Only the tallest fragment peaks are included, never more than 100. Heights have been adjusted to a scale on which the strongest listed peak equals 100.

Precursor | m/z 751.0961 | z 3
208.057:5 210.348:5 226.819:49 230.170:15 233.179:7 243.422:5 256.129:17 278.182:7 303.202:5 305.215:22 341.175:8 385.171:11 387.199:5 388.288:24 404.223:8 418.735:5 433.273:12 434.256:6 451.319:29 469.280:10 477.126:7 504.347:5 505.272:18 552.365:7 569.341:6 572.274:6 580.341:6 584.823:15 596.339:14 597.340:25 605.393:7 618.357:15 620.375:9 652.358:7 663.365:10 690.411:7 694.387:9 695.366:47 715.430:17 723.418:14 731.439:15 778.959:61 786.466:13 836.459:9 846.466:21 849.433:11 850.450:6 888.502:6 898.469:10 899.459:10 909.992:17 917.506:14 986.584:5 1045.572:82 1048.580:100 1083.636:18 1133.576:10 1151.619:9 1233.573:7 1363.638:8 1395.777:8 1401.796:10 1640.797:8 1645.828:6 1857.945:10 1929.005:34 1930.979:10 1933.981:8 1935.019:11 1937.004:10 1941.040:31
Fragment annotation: 451.319 = y1, 552.365 = y2, 715.430 = y3, 786.466 = y4, 986.584 = y6, 1083.636 = y7, 620.375 = y8^2, 778.959 = y11^2, 433.273 = b1, 580.341 = b2, 695.366 = b3, 899.459 = b5, 584.823 = b7^2, 850.450 = b12^2, 1151.619 = b7-NH3, 305.215 = tag ion
Best match: (+304.21)-QFDFGLRPSIAYTK(+304.21)
Posterior probability: 99%
PTMs: a TMTpro tag on the N-terminus and a TMTpro tag on K14
Elemental formula: C93[13C]14H165N21[15N]4O27
Error: +0.3 ppm
Matched intensity: 26%
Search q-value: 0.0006
Order not shown by the fragments: F4-G5, S9-I10

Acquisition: Protease: trypsin. What were the spectra measured on? Orbitrap Fusion Lumos.